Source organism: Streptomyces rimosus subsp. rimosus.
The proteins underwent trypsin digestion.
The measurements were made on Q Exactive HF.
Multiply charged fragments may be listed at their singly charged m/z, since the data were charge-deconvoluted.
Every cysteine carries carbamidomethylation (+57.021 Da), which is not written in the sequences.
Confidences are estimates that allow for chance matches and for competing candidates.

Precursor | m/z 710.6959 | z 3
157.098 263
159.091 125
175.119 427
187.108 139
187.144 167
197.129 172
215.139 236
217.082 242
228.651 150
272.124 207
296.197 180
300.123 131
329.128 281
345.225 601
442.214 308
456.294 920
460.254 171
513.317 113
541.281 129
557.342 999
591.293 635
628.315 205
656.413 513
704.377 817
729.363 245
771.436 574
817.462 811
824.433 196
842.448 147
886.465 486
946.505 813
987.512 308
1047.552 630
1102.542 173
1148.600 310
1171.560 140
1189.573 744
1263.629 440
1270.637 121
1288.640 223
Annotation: 175.119 (y1), 456.294 (y4), 228.651 (y4++), 557.342 (y5), 656.413 (y6), 771.436 (y7), 886.465 (y8), 987.512 (y9), 1102.542 (y10), 1189.573 (y11), 1288.640 (y12), 215.139 (b2), 729.363 (b7), 842.448 (b8), 1171.560 (y11-H2O), 1270.637 (y12-H2O), 197.129 (b2-H2O), 296.197 (b3-H2O), 824.433 (b8-H2O), 187.144 (a2), 187.108 (internal VS), 217.082 (internal DT), 329.128 (internal PAC), 442.214 (internal PACI), 541.281 (internal PACIV), 628.315 (internal PACIVS)
Matches:
#1 LTVSPACIVSDTDDVTPALR (secure, 99%)
Calculated mass: 2129.0674 Da
Matched intensity: 58%
Bond coverage: 12 of 19
Protein match: Chaperone protein HtpG (htpG, A0ABY3Z9B6)
Species: Streptomyces rimosus
Neutral mass: 2129.066 Da